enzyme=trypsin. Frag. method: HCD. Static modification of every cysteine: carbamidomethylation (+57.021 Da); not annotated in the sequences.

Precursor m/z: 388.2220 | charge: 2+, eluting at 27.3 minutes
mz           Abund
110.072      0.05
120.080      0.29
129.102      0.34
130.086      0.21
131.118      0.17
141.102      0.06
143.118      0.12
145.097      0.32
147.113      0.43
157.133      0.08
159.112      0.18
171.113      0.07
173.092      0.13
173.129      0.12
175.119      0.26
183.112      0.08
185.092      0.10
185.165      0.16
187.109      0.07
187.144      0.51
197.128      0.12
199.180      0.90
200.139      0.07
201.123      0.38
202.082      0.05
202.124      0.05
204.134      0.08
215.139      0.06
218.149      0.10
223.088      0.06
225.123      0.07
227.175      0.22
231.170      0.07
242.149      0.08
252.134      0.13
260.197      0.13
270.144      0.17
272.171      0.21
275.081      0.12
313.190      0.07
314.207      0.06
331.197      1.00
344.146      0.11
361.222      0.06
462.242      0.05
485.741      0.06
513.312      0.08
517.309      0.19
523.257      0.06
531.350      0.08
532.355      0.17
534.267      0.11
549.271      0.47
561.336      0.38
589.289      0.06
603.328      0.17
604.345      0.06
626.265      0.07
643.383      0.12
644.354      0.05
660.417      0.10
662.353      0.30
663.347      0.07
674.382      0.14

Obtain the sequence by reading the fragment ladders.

Precursor (2+) at m/z 388.2220: neutral mass 774.429 Da.

With water plus a proton (19.018) as the starting point, the y ladder from the C-terminus reads:
y1 147.113: +128.095 = K
y3 331.197: +184.084 = maybe P + S; order not shown
y4 462.242: +131.045 = M
y5 549.271: +87.029 = S
y6 662.353: +113.082 = L/I
The gap from the last y ion to the whole peptide (MH+) is 113.08, which corresponds to L/I

In the b series, reading runs from the N-terminus and begins at a proton (1.007):
b2 227.175: +226.168 = tentatively L/I + L/I
b3 314.207: +87.032 = S

These steps get as far as LLSM[184.084 Da]K, leaving the gaps open. Each L may be isoleucine.

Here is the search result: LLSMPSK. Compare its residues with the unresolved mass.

184.084 = PS (calculated 184.085)
The whole peptide comes to 774.431 Da, against 774.429 measured.

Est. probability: 98%
Ions assigned:
129.102 → y1-H2O
130.086 → y1-NH3
147.113 → y1
199.180 → a2
227.175 → b2
313.190 → y3-H2O
314.207 → b3
331.197 → y3
462.242 → y4
549.271 → y5
662.353 → y6